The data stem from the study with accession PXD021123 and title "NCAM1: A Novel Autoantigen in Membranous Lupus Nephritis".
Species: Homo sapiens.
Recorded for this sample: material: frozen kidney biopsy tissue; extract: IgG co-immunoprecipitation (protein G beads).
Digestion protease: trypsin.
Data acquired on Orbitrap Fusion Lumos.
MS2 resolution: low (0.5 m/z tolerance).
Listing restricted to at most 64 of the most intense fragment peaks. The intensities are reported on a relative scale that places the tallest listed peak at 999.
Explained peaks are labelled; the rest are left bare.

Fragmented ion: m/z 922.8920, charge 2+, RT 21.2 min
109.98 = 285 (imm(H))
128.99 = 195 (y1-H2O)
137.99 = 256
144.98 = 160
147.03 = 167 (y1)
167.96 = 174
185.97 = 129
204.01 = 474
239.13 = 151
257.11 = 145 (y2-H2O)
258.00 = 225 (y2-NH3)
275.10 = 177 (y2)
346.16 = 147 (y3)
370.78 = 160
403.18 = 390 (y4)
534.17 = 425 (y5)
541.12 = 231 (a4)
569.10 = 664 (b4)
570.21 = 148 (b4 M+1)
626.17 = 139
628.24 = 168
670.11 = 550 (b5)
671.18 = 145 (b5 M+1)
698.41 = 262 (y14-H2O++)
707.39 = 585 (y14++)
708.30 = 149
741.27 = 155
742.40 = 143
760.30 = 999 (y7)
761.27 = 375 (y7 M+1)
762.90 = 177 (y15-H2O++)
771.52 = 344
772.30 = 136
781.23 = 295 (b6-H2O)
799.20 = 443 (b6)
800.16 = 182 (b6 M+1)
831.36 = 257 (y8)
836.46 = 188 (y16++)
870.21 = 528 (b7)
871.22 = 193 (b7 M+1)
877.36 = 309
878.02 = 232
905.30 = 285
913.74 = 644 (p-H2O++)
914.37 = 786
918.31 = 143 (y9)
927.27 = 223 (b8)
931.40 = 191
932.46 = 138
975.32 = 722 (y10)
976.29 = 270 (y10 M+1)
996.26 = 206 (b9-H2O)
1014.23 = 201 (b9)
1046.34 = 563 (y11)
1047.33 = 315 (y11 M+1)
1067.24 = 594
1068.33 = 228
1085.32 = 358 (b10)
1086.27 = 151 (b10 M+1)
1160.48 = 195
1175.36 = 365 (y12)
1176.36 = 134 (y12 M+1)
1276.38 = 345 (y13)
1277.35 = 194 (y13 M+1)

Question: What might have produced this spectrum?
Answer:
- [Acetyl]-MEEHTEAGSAPEMGAQK | 99%

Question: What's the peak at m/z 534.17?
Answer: The ion observed at m/z 534.17 is y5. It represents the last 5 residues (MGAQK), charge 1+.

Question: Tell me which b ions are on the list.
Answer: b4, b5, b6, b7, b8, b9 and b10.

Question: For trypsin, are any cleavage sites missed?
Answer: Count: 0.

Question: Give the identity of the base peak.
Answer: At m/z 760.30: y7, corresponding to the last 7 residues (PEMGAQK), charge 1+.